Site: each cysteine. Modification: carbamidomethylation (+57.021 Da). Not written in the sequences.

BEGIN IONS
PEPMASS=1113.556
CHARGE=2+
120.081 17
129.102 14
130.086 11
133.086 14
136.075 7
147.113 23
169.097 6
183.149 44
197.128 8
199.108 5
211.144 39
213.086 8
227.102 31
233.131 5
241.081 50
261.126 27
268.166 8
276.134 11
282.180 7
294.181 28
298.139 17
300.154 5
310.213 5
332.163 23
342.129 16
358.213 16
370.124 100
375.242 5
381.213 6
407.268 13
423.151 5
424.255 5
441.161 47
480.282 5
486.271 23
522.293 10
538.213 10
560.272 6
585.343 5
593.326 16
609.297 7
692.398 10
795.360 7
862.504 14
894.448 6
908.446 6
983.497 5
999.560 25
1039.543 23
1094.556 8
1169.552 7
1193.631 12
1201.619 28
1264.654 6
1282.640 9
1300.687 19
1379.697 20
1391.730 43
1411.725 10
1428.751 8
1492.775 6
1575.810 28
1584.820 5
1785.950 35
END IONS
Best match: [+27.9949]-DPEAPIFQVSDHGLVADLFK [85%]
Modified residues: formylation on the N-terminus
Molecular formula: C102H152N24O32
Theoretical neutral mass: 2225.1004 Da
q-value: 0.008
Precursor neutral mass: 2225.097 Da
Fragment assignments:
ion	m/z
Imm-F	120.081
y1-H2O	129.102
y1-NH3	130.086
y1	147.113
AP internal	169.097
PI-CO internal	183.149
PE-CO internal	199.108
PI internal	211.144
a2	213.086
PE internal	227.102
b2	241.081
FQ internal	276.134
API internal	282.180
y2	294.181
PEA internal	298.139
ADL internal	300.154
a3	342.129
PIF internal	358.213
b3	370.124
y3	407.268
b4-H2O	423.151
b4	441.161
PIFQ internal	486.271
y4	522.293
b5	538.213
PIFQV internal	585.343
y5	593.326
y6	692.398
y8	862.504
y9	999.560
y11	1201.619
y12	1300.687
y13-NH3	1411.725
y13	1428.751
y14	1575.810
y16	1785.950

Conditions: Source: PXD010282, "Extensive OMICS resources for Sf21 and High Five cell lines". Species in the dataset: Spodoptera frugiperda and Trichoplusia ni. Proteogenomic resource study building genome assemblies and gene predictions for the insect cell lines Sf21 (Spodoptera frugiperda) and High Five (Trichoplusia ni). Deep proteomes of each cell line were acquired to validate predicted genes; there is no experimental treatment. Cleavage enzyme: trypsin. Note that fragments of known charge are reported as if singly charged.